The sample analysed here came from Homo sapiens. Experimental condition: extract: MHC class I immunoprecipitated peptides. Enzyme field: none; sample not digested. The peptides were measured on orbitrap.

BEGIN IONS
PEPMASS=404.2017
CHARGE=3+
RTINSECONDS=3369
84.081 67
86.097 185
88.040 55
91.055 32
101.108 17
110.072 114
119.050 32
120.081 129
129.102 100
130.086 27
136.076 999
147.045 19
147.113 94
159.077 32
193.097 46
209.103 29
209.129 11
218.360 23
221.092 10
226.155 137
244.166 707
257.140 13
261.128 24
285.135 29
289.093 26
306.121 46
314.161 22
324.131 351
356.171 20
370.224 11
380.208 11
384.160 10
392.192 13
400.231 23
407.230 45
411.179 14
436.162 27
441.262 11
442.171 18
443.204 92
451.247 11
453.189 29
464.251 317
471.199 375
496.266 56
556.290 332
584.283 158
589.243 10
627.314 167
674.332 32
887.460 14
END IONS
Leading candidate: DAHFIYGYPK [99%]
Molecular formula: C59H79N13O15
Mass error: +1.2 ppm
Share of listed intensity explained: 92%
Source protein: Melanoma antigen recognized by T-cells 1 (MLANA, Q16655)
Location: 5-14
Species: Homo sapiens
Assigned peaks:
84.081 immonium K-NH3
86.097 immonium L/I
88.040 a1
101.108 immonium K
110.072 immonium H
120.081 immonium F
129.102 y1-H2O
130.086 y1-NH3
136.076 immonium Y
147.113 y1
159.077 a2
193.097 internal YG-CO
209.103 internal AH
221.092 internal YG
226.155 y2-H2O
244.166 y2
257.140 internal HF-CO
285.135 internal HF
306.121 b3-H2O
314.161 y5^2+
324.131 b3
356.171 internal AHF
407.230 y3
443.204 a4
453.189 b4-H2O
464.251 y4
471.199 b4
556.290 a5
584.283 b5
627.314 y5
887.460 y7